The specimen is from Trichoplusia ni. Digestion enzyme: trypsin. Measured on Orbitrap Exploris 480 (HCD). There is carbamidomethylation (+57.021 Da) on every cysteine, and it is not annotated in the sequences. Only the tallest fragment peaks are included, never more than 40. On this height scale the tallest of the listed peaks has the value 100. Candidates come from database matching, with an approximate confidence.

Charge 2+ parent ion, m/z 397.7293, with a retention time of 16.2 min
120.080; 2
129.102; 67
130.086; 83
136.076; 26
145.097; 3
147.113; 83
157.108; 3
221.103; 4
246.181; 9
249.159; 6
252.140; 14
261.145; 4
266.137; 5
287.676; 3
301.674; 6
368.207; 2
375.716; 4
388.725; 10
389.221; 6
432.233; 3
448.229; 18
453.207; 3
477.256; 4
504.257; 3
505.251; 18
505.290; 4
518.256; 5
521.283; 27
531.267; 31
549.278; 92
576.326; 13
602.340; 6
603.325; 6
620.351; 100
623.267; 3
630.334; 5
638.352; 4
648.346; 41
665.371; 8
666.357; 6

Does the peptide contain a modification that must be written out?
No.

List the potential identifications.
RFSGTVK
Probability correct: 0.90

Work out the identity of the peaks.
a6: 620.351
b5: 549.278
y1-NH3: 130.086
y1: 147.113
y1-H2O: 129.102
b6: 648.346
b5-H2O: 531.267
a5: 521.283
b4: 448.229
prec-H2O²⁺: 388.725
y2: 246.181
b6-H2O: 630.334
b5-H2O²⁺: 266.137
y6: 638.352
immonium F: 120.080

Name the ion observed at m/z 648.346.
m/z 648.346: b6, the first 6 residues (RFSGTV), charge 1+.

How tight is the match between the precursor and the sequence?
Taking 397.7296 as the calculated m/z, the error equals -0.7 ppm.